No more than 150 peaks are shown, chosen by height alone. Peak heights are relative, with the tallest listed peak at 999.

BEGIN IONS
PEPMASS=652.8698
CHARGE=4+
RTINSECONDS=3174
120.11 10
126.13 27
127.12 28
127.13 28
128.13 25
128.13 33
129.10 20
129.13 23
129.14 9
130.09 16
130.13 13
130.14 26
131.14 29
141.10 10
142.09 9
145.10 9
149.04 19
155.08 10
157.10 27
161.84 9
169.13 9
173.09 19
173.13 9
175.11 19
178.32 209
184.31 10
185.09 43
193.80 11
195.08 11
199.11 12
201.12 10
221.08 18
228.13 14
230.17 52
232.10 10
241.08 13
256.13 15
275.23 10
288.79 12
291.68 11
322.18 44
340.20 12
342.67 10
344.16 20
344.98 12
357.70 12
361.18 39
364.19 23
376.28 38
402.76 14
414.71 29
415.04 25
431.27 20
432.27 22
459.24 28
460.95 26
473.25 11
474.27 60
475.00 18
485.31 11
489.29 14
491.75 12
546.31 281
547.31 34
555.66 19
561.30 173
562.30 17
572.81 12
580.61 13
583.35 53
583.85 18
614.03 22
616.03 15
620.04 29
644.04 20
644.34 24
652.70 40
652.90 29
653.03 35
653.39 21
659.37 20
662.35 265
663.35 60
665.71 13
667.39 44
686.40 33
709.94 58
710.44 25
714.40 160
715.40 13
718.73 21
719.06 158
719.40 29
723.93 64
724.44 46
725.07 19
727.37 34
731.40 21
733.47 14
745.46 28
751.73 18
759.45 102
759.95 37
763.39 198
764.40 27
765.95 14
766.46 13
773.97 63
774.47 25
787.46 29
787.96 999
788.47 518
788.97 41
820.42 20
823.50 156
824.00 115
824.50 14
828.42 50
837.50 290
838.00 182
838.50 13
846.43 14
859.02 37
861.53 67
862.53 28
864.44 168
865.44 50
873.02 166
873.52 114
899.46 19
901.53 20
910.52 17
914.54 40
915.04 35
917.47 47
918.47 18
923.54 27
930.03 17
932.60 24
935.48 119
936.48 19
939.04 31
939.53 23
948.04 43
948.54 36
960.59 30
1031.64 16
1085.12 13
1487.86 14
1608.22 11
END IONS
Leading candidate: [+229.1629]-TTGGPAPVVRPAIAGVATTTSLRAD
Estimated confidence: 99%
Mods: a TMT 6/10/11-plex tag on the N-terminus; Elemental formula: C110[13C]4H195N32[15N]O36; Calculated mass: 2607.4547 Da; Share of listed intensity explained: 70%; Bond coverage: 17 of 24; From protein: Nascent polypeptide-associated complex subunit alpha, muscle-specific form (Naca, P70670); Residues: 540-564; Measured neutral mass: 2607.450 Da; Termini: one end was not made by the enzyme; Order taken from the database: T1-T2, P5-A6, P7-V8, V9-R10, P11-A12, R23-D25
Marked peaks: reporter at 126.13 | reporter at 127.12 | reporter at 127.13 | reporter at 128.13 | reporter at 128.13 | internal-GV-28 at 129.10 | reporter at 129.13 | reporter at 129.14 | reporter at 130.13 | reporter at 130.14 | reporter at 131.14 | internal-AT-28 at 145.10 | internal-GP at 155.08 | internal-GV at 157.10 | internal-AT at 173.09 | internal-SL-28 at 173.13 | internal-SL at 201.12 | internal-AGV at 228.13 | tag ion at 230.17 | y3-17 at 344.16 | y3 at 361.18 | b2 at 432.27 | y9-18^2 at 459.24 | y4 at 474.27 | b3 at 489.29 | b4 at 546.31 | b4 13C at 547.31 | y5 at 561.30 | y5 13C at 562.30 | y12-18^2 at 572.81 | b10^2 at 583.35 | b10^2 13C at 583.85 | y6-18 at 644.34 | y6 at 662.35 | y6 13C at 663.35 | b12^2 at 667.39 | a6 at 686.40 | b6 at 714.40 | b6 13C at 715.40 | b13^2 at 723.93 | b13^2 13C at 724.44 | b14^2 at 759.45 | b14^2 13C at 759.95 | y7 at 763.39 | y7 13C at 764.40 | b15^2 at 787.96 | b15^2 13C at 788.47 | b15^2 13C2 at 788.97 | b16^2 at 837.50 | b16^2 13C at 838.00 | b16^2 13C2 at 838.50 | y8-18 at 846.43 | y8 at 864.44 | y8 13C at 865.44 | b17^2 at 873.02 | b17^2 13C at 873.52 | b8 at 910.52 | b18-18^2 at 914.54 | b18-18^2 13C at 915.04 | y9-18 at 917.47 | y9-18 13C at 918.47 | b18^2 at 923.54 | y9 at 935.48 | y9 13C at 936.48 | y19-18^2 at 939.04 | y19-18^2 13C at 939.53 | y19^2 at 948.04 | y19^2 13C at 948.54

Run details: Source organism: Mus musculus. The sample: strain: C57BL/6J; material: quadriceps muscle; extract: TiO2 phosphopeptide enrichment (acetyl-lysine flow-through); sex: male; mixed groups: young, aged, aged + Corylin, pooled reference. Proteins were digested with trypsin. The mass spectrometer used for acquisition was Orbitrap Fusion Lumos.